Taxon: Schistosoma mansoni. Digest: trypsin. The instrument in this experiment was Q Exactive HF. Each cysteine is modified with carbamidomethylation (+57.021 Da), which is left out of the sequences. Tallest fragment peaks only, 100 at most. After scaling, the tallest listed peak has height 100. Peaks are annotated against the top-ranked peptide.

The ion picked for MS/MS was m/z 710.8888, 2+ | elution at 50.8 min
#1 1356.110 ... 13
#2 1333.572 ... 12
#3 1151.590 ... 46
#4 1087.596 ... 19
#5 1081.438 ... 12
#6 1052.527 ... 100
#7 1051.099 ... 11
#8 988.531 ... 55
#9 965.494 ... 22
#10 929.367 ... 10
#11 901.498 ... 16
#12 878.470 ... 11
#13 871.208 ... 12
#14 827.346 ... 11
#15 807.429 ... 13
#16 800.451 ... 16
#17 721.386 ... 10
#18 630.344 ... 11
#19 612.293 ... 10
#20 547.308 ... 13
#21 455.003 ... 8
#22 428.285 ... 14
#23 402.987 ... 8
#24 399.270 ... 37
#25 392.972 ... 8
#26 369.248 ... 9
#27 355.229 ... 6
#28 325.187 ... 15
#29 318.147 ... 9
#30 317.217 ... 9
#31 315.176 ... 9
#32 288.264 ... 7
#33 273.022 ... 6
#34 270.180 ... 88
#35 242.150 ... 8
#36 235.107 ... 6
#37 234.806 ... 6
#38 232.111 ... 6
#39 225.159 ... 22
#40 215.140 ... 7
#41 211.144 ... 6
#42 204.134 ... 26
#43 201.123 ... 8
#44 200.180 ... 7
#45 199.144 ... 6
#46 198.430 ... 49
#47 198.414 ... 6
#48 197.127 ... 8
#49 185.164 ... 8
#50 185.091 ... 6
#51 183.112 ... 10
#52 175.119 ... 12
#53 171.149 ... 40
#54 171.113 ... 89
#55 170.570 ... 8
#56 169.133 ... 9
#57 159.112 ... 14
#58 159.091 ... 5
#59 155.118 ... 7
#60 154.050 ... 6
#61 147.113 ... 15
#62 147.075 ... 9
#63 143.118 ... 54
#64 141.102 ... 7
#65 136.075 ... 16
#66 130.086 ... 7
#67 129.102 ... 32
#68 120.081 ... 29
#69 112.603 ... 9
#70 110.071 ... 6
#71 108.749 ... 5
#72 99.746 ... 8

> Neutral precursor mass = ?
1419.763 Da = 2 × (m/z − 1.00728).

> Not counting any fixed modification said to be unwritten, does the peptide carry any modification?
Yes, the peptide bears oxidation on M9.

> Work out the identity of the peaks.
147.113 y1, 204.134 y2, 317.217 y3, 547.308 y5, 807.429 y7, 965.494 y9, 1052.527 y10, 1151.590 y11, 171.113 b2, 270.180 b3, 369.248 b4, 129.102 y1-H2O, 130.086 y1-NH3, 630.344 y6-CH4SO, 800.451 y8-CH4SO, 901.498 y9-CH4SO, 988.531 y10-CH4SO, 1087.596 y11-CH4SO, 143.118 a2, 318.147 internal-GLM[Oxidation]

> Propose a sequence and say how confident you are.
1) GIVVSTGLM[Oxidation]TEIGK [0.99]

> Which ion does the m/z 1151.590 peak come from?
Identity of m/z 1151.590: y11 - the last 11 residues (VSTGLMTEIGK), charge 1+.

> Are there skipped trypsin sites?
No site was missed.